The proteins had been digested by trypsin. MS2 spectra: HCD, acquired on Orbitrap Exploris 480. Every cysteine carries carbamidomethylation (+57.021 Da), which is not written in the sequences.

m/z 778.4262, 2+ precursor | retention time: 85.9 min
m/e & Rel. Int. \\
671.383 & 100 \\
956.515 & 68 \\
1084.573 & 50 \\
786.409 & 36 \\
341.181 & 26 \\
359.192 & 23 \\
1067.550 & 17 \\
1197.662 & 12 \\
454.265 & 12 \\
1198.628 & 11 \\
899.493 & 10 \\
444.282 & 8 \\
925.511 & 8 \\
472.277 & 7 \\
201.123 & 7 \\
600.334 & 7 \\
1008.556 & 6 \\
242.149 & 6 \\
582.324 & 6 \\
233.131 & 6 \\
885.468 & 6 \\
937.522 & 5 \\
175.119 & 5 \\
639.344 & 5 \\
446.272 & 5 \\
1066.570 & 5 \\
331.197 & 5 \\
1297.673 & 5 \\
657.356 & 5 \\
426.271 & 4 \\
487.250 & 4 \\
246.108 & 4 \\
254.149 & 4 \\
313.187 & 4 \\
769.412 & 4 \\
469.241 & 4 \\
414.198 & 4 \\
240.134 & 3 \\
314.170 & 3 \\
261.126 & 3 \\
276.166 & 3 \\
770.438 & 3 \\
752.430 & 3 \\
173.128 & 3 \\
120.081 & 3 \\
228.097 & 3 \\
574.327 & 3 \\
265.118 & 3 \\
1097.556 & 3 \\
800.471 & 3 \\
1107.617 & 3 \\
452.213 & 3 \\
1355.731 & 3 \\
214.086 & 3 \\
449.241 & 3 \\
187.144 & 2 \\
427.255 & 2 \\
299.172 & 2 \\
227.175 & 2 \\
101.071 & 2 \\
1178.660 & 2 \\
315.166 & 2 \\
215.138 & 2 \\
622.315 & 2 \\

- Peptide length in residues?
  16 residues.

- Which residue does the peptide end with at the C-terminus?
  R, that is, arginine.

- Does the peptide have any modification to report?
  Negative.

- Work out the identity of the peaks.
  101.071	Q immonium
173.128	a2
175.119	y1
187.144	int TI-CO
201.123	b2
215.138	int TI
228.097	int SGT-H2O
240.134	b3-H2O
242.149	int IQ
246.108	int SGT
276.166	y2
299.172	int IQG
331.197	a4
341.181	b4-H2O
359.192	b4
414.198	int QGID
444.282	a5
446.272	y4
454.265	b5-H2O
472.277	b5
574.327	y6
582.324	b6-H2O
600.334	b6
639.344	b7-H2O
657.356	b7
671.383	y7
752.430	b8-H2O
769.412	p-H2O^2+
770.438	b8
786.409	y8
885.468	b9
899.493	y9
956.515	y10
1066.570	y11-H2O
1067.550	y11-NH3
1084.573	y11
1197.662	y12
1355.731	y14

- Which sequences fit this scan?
  - LSGTIQGIDPGAGLTR (99%)
Looks chimeric with: TYLAVAHAAQLLER, 2+, precursor 778.43. Ions: b2 265.118, b4 449.241, y8 937.522, y9 1008.556, y11 1178.660